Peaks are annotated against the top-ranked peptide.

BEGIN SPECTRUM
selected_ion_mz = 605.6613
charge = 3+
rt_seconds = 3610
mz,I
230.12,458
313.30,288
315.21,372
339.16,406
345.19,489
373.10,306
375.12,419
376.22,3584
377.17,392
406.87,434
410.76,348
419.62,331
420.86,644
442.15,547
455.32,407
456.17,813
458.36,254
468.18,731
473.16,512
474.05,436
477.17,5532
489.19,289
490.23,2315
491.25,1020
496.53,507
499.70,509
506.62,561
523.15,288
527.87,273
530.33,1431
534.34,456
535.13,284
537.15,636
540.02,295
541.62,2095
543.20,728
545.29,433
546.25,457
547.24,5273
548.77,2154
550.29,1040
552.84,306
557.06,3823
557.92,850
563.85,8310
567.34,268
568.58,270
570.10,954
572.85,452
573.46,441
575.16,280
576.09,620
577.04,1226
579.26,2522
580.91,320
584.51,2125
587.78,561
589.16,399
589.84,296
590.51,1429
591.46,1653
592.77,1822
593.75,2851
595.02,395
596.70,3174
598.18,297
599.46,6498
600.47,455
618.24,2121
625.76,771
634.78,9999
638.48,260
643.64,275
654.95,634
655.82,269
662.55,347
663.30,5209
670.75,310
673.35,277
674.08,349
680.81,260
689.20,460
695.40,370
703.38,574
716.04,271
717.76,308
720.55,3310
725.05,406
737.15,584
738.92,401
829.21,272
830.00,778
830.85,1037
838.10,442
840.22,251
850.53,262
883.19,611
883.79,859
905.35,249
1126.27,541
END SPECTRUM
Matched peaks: 376.22 is y1+, 490.23 is y2+, 547.24 is y3+, 618.24 is y4+, 548.77 is y8++, 563.85 is b7++, 599.46 is b8++, 634.78 is b9++, 663.30 is b10++, 720.55 is b11++, 473.16 is y2-NH3+, 590.51 is b8-H2O++, 315.21 is a1+, 377.17 is y1+ isotope, 491.25 is y2+ isotope
Ranked matches:
  (+229.16)-IN(+0.98)VYYNEAAGNK(+229.16): 0.95
Elemental formula: C76[13C]8H129N17[15N]2O25
Theoretical neutral mass: 1813.9616 Da
Share of listed intensity explained: 46%
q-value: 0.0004
Source protein: Tubulin beta-2A chain (Tubb2a, Q7TMM9)
Location: 47-58
Organism: Mus musculus
Precursor neutral mass: 1813.962 Da
Residues the ladder does not order: I1-Y4, Y5-E7

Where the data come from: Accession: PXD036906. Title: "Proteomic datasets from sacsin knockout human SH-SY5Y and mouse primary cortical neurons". The sample under study is from Mus musculus. Proteins were subjected to digestion with trypsin. Fragmentation used: CID. MS2 resolution: low (0.5 m/z tolerance).